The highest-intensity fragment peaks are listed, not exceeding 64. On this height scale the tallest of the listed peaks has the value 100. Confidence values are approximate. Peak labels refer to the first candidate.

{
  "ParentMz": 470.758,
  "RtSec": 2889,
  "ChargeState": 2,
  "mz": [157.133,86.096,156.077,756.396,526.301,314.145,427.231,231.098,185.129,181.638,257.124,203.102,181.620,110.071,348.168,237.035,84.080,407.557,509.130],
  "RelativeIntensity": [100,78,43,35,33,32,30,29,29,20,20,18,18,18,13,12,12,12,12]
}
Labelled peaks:
86.096	immonium L/I
110.071	immonium H
156.077	y1
157.133	a2
185.129	b2
203.102	internal TE-CO
231.098	internal TE
257.124	y2
314.145	y3
427.231	y4
526.301	y5
756.396	y7
Candidates, best first: {"AITEVLGTH": 0.99}
Chemical formula: C41H69N11O14
Theoretical neutral mass: 939.5025 Da
Cleavages seen: 6 of 8
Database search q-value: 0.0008
Observed mass: 939.501 Da
Order taken from the database: A1-I2, T3-E4

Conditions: Biological source: Arabidopsis thaliana. The peptides come from proteins digested with trypsin. MS2 spectra: HCD, acquired on Orbitrap Fusion.